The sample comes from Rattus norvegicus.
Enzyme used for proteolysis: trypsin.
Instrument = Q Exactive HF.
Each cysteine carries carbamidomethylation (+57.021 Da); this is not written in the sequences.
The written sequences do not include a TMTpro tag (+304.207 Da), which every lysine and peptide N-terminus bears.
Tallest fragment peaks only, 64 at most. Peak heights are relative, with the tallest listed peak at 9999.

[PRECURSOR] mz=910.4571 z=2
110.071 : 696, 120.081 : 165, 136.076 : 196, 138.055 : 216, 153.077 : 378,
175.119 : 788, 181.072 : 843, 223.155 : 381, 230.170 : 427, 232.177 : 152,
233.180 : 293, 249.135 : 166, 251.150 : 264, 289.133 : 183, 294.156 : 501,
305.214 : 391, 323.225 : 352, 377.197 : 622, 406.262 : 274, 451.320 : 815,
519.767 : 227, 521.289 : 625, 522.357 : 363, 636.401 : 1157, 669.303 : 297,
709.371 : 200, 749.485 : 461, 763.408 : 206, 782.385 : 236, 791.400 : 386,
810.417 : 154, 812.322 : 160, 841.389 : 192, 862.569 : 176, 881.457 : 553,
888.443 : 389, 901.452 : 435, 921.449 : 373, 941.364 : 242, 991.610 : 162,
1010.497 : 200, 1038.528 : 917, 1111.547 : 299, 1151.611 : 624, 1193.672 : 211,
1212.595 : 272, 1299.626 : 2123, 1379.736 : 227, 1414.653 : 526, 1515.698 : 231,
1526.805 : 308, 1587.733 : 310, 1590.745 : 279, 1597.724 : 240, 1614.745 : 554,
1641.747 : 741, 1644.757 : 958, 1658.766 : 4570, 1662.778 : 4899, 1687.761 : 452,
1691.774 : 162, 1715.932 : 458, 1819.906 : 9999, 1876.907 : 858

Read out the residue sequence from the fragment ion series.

Given a precursor m/z of 910.4571 and a charge of 2+, the neutral mass equals 1818.900 Da.

y series, C-terminal residue first, counted from water plus a proton (19.018):
y1 175.119: +156.101 = R
y3 377.197: +202.078 = possibly A + M, or D + S, or T + T
y5 669.303: +292.106 = possibly E + Y
y6 782.385: +113.082 = L/I
y7 881.457: +99.072 = V
y8 1010.497: +129.040 = E
y9 1111.547: +101.050 = T
y10 1212.595: +101.048 = T
y11 1299.626: +87.031 = S
y12 1414.653: +115.027 = D
Gap from the last y ion to MH+: 405.25 = T with the terminal +304.21

b ladder, starting at 1.007 for a proton, read from the N-terminus:
b1 406.262: +405.255 = T with the terminal +304.21
b2 521.289: +115.027 = D
b4 709.371: +188.082 = possibly S + T
b5 810.417: +101.046 = T
b7 1038.528: +228.111 = possibly D + L/I, or E + V, or M + P
b8 1151.611: +113.083 = L/I

Combined: TDSTTEVL(292.106 Da)(202.078 Da)R. These steps give only the mass of each gap. L stands for leucine or isoleucine, which have the same mass.

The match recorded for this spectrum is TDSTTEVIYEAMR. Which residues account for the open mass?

YE weighs 292.106, for the gap of 292.106.
AM weighs 202.078, for the gap of 202.078.
The peptide's calculated mass is 1818.899 Da.

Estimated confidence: confident, 99%
What each peak is: 1819.906 -> precursor; 1299.626 -> y11; 1038.528 -> b7; 175.119 -> y1; 521.289 -> b2; 1151.611 -> b8; 377.197 -> y3; 881.457 -> y7; 1414.653 -> y12; 901.452 -> precursor-18^2; 305.214 -> intact tag; 921.449 -> b6-18; 1111.547 -> y9; 669.303 -> y5; 406.262 -> b1; 1212.595 -> y10; 782.385 -> y6; 709.371 -> b4; 1010.497 -> y8; 136.076 -> immonium Y; 289.133 -> y2-17; 810.417 -> b5